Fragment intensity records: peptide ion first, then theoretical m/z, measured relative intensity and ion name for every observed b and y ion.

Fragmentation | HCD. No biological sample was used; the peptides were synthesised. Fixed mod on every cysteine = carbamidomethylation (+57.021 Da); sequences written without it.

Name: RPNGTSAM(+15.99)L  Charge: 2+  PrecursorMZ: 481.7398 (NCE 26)
132.102 127 y1
254.161 37 b2
279.137 253 y2
307.156 22 b6++
342.675 202 b7++
350.174 42 y3
368.204 11 b3
416.193 311 b8++
526.273 67 b5
613.305 103 b6
684.342 999 b7
831.378 425 b8

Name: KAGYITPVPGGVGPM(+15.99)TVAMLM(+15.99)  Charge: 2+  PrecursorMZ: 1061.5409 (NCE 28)
166.053 288 y1
279.137 119 y2
410.178 151 y3
481.215 110 y4
533.308 218 b5
634.356 422 b6
771.903 86 b16++
821.437 125 b17++
830.477 999 b8
856.956 255 b18++
927.530 171 b9
982.441 91 y9
1041.573 56 b11
1140.641 251 b12
1197.663 84 b13
1292.605 390 y13

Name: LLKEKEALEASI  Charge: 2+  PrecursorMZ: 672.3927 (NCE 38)
132.102 592 y1
219.134 999 y2
227.175 241 b2
290.171 49 y3
355.270 60 b3
371.229 82 b6++
406.747 42 b7++
463.289 33 b8++
484.313 254 b4
612.408 50 b5
741.451 66 b6
812.488 275 b7
925.572 114 b8
1054.614 74 b9
1117.610 73 y10
1125.651 46 b10

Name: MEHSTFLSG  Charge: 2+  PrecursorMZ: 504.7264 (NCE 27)
163.071 999 y2
276.155 59 y3
367.152 41 b6++
398.149 62 b3
423.694 27 b7++
467.210 106 b8++
485.181 74 b4
586.229 70 b5
733.297 543 b6
846.381 653 b7

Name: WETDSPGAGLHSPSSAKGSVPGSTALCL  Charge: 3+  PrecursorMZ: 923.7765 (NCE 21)
132.102 47 y1
292.133 999 y2
316.129 334 b2
405.217 192 y3
417.177 56 b3
476.254 36 y4
532.204 56 b4
577.301 19 y5
619.236 65 b5
721.355 17 y7
818.408 449 y8
878.438 35 y18++
917.476 18 y9
926.927 19 b19++
976.461 282 b20++
1076.047 84 y23++
1119.563 84 y24++
1147.538 57 b24++
1151.512 21 b11
1177.076 33 y25++
1227.600 212 y26++
1239.598 477 b26++
1319.614 24 b27++
1580.698 23 b16

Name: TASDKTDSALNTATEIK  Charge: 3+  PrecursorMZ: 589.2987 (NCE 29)
147.113 154 y1
173.092 466 b2
260.124 20 b3
260.197 262 y2
331.690 17 y6++
375.151 41 b4
388.711 27 y7++
389.239 68 y3
403.680 46 b8++
439.199 76 b9++
445.253 19 y8++
490.287 277 y4
495.741 38 b10++
503.246 104 b5
552.762 33 b11++
561.324 468 y5
603.286 79 b12++
604.294 59 b6
662.372 508 y6
696.372 100 y13++
719.321 72 b7
753.886 30 y14++
776.415 999 y7
797.402 525 y15++
806.353 176 b8
832.921 95 y16++
877.390 898 b9
889.499 167 y8
960.536 30 y9
990.474 181 b10
1047.568 51 y10
1104.517 46 b11
1162.595 41 y11
1205.564 14 b12
1263.643 67 y12

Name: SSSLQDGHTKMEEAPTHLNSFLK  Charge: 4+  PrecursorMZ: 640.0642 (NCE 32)
147.113 892 y1
175.071 771 b2
260.197 248 y2
262.103 143 b3
429.745 397 y7++
528.795 939 y9++
564.314 674 y10++
608.340 350 y5
628.321 257 y16+++
628.835 188 y11++
647.328 365 y17+++
685.670 596 y18+++
715.814 144 b13++
721.424 471 y6
728.357 999 y19+++
758.877 214 y13++
766.051 700 y20+++
795.062 975 y21+++
804.381 166 b22+++
822.924 169 y14++
824.073 364 y22+++
858.483 395 y7
873.448 252 y15++
959.531 169 y8
1028.002 348 y18++
1056.584 600 y9

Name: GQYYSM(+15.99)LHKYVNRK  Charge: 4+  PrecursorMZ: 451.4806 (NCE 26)
147.113 106 y1
186.087 480 b2
315.519 8 y7+++
340.198 16 y5++
349.151 27 b3
402.225 21 y9+++
404.245 82 y6++
417.257 39 y3
431.236 255 y10+++
472.775 76 y7++
485.591 576 y11+++
516.325 41 y4
529.317 75 y8++
539.945 999 y12+++
602.835 104 y9++
646.351 934 y10++
679.389 74 y5
727.882 320 y11++
807.484 21 y6

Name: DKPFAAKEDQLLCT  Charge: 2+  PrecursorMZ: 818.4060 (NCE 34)
120.066 44 y1
244.129 257 b2
280.096 999 y2
341.182 27 b3
393.180 73 y3
488.250 41 b4
501.748 10 b9++
506.264 9 y4
559.287 66 b5
565.777 47 b10++
622.320 91 b11++
630.325 90 b6
678.862 31 b12++
696.845 17 y12++
758.420 43 b7
758.877 10 b13++
1002.489 39 b9
1006.487 32 y8
1077.525 35 y9
1130.548 52 b10
1148.562 42 y10
1243.632 66 b11
1295.630 29 y11
1356.716 51 b12
1392.683 56 y12

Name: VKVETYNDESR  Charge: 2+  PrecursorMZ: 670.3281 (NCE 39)
175.119 196 y1
228.171 319 b2
262.151 381 y2
327.239 188 b3
391.194 451 y3
456.282 23 b4
506.221 84 y4
620.263 129 y5
620.794 65 y10++
783.327 256 y6
884.374 551 y7
1013.417 767 y8
1112.485 999 y9
1240.580 28 y10

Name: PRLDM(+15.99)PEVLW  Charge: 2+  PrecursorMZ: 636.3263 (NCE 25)
205.097 561 y1
254.161 20 b2
318.181 533 y2
417.250 19 y3
428.205 452 b7++
477.739 924 b8++
482.272 59 b4
534.281 441 b9++
629.308 188 b5
643.345 67 y5
790.380 15 y6
855.403 240 b7
954.471 999 b8
1067.555 859 b9

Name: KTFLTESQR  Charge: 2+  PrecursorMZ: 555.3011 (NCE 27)
175.119 69 y1
230.150 201 b2
303.178 22 y2
367.196 4 y6++
377.218 55 b3
390.210 135 y3
440.730 26 y7++
490.302 114 b4
491.254 24 y8++
519.252 152 y4
591.350 30 b5
620.300 610 y5
720.393 37 b6
733.384 372 y6
807.425 12 b7
880.452 924 y7
935.483 18 b8
981.500 999 y8

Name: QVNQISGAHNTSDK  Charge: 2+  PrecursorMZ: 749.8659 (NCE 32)
147.113 145 y1
228.134 126 b2
342.177 320 b3
349.172 134 y3
470.236 97 b4
564.262 244 y5
701.321 261 y6
829.380 316 y8
916.412 999 y9
1029.496 367 y10
1150.560 269 b11
1157.555 92 y11
1271.597 442 y12

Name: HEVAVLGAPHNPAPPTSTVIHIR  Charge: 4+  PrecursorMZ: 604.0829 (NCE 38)
175.119 390 y1
213.135 70 y3++
267.109 464 b2
269.677 67 y4++
288.203 125 y2
325.187 106 b6++
366.177 165 b3
389.216 39 b8++
425.262 337 y3
437.214 221 b4
506.272 240 b10++
512.301 185 y9++
536.283 354 b5
538.346 573 y4
560.827 463 y10++
563.294 999 b11++
611.820 116 b12++
637.414 289 y5
647.339 778 b13++
649.367 118 b6
695.865 50 b14++
706.388 154 b7
738.462 201 y6
777.425 334 b8
825.494 352 y7
926.542 188 y8
1023.595 301 y9
1120.647 159 y10
1288.737 67 y12
1293.670 84 b13